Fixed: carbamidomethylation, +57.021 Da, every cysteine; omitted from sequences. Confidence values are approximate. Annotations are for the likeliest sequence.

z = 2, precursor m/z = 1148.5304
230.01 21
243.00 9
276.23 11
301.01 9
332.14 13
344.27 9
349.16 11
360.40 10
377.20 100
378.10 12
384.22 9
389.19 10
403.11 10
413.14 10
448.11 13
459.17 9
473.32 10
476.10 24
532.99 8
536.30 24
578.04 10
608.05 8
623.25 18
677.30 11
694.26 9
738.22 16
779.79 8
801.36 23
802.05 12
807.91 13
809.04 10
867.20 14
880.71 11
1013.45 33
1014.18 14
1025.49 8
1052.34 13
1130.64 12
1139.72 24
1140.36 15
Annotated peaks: 276.23 -> y2 | 389.19 -> y3 | 536.30 -> y4 | 801.36 -> y6 | 1013.45 -> y8 | 802.05 -> y13 2+ | 230.01 -> b2 | 377.20 -> b3 | 476.10 -> b4 | 623.25 -> b5 | 694.26 -> b6 | 459.17 -> b4-NH3 | 677.30 -> b6-NH3 | 349.16 -> a3 | 448.11 -> a4 | 1139.72 -> precursor-H2O 2+ | 378.10 -> b3 M+1
Putative peptide: NDFVFAMTGYHPDHQFLEK [99%]
Mods: none
Calculated mass: 2295.0419 Da
Precursor error: +1.9 ppm
Explained intensity: 59%
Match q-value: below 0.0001
Protein match: Bacilliredoxin reductase Bdr (bdr, P50736)
Position in protein: 243-261
Observed mass: 2295.046 Da
Order not fixed by the main ion series: N1-D2, M7-H11, P12-D13, H14-Q15, E18-K19

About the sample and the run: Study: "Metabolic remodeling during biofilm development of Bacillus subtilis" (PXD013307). Organism of origin: Bacillus subtilis subsp. subtilis NCIB 3610 = ATCC 6051 = DSM 10. For digestion, trypsin was used. Ions fragmented via HCD. Low-resolution MS/MS; allow 0.5 m/z on fragment masses.